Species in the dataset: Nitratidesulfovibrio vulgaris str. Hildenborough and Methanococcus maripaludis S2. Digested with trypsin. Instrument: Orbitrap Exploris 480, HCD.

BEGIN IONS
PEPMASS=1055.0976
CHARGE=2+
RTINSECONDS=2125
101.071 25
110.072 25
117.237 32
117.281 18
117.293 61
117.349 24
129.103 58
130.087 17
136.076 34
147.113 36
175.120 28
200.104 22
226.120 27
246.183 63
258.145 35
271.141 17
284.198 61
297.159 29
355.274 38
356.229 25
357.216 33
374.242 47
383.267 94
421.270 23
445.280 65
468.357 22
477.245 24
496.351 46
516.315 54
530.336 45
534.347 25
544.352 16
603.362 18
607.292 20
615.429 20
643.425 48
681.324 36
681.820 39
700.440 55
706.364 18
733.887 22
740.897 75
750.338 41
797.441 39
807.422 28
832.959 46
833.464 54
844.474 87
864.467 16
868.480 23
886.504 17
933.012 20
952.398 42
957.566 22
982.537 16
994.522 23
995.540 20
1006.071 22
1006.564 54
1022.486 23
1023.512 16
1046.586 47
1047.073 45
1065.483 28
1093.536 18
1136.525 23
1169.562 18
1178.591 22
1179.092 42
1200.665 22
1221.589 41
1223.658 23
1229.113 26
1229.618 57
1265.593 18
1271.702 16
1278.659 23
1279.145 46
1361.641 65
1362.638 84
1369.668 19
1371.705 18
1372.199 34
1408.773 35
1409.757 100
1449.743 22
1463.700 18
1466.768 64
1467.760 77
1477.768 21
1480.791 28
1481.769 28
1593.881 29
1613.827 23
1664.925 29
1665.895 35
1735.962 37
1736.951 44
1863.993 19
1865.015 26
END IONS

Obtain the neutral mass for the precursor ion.
The calculation (m/z − 1.00728) × 2 returns 2108.181 Da.

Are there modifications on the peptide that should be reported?
No, there is none to report.

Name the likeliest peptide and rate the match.
LGLVIFPPRDDADALAAQVK
ID confidence: 99%
Other possibilities: nothing close

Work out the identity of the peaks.
ion	m/z
y1	147.11
y2	246.18
y3	374.24
y4	445.28
y5	516.32
y7	700.44
y9	886.50
y14	1466.77
y14^2	733.89
y15	1613.83
y15^2	807.42
b3	284.20
b4	383.27
b5	496.35
b6	643.43
b13	1409.76
b14	1480.79
b14^2	740.90
b15	1593.88
b15^2	797.44
b16	1664.93
b16^2	832.96
b17	1735.96
b17^2	868.48
b18	1863.99
y1-H2O	129.10
y1-NH3	130.09
y3-H2O	356.23
y3-NH3	357.22
y14-NH3	1449.74
a4	355.27
a5	468.36
a6	615.43
p-NH3^2	1046.59
internal AAQ	271.14
Imm-Q	101.07
b16^2 13C	833.46
y14 13C	1467.76
b17 13C	1736.95
Looks chimeric with: SGLYWVTPTRDPLNVTPQALSDGTDNTSR/3 at m/z 1054.52, with y1 175.12, b3 258.15, y4 477.25, b5 607.29, b6 706.36, y7 750.34, y9 952.40, y10 1065.48, y11 1136.53, y13 1361.64